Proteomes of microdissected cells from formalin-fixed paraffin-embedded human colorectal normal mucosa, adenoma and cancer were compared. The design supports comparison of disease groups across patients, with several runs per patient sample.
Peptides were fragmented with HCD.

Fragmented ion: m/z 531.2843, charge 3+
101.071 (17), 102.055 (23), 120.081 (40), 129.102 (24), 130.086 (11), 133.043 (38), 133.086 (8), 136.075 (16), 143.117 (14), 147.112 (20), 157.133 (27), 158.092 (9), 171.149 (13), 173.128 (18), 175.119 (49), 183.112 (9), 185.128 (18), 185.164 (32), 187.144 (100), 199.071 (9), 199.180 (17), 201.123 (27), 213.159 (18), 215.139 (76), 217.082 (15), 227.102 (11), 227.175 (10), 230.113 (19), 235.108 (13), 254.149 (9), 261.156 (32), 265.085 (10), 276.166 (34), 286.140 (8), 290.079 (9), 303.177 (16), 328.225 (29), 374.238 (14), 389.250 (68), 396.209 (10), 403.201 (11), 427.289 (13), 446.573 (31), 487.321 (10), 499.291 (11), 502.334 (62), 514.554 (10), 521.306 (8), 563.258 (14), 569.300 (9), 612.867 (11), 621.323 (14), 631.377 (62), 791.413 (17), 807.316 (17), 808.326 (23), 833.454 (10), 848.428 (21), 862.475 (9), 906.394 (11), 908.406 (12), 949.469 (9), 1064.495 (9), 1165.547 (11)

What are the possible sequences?
TLLVTDTGC[+57.0215]EILTR (prob. 99%)

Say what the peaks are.
* 102.06 = imm(E)
* 133.04 = imm(C(cam))
* 158.09 = y1-NH3
* 173.13 = int VT-CO
* 175.12 = y1
* 183.11 = int VT-H2O
* 185.16 = int LV-CO
* 187.14 = a2
* 199.07 = int TD-H2O
* 199.18 = int LL-CO
* 201.12 = int VT
* 213.16 = int LV
* 215.14 = b2
* 217.08 = int TD
* 227.18 = int LL
* 276.17 = y2
* 290.08 = int C[+57.0215]E
* 328.23 = b3
* 389.25 = y3
* 396.21 = y6(2+)
* 427.29 = b4
* 502.33 = y4
* 631.38 = y5
* 791.41 = y6
* 848.43 = y7
* 949.47 = y8
* 1064.50 = y9
* 1165.55 = y10

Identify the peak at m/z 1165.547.
The ion at m/z 1165.547 is y10, corresponding to the last 10 residues (TDTGCEILTR), charge 1+.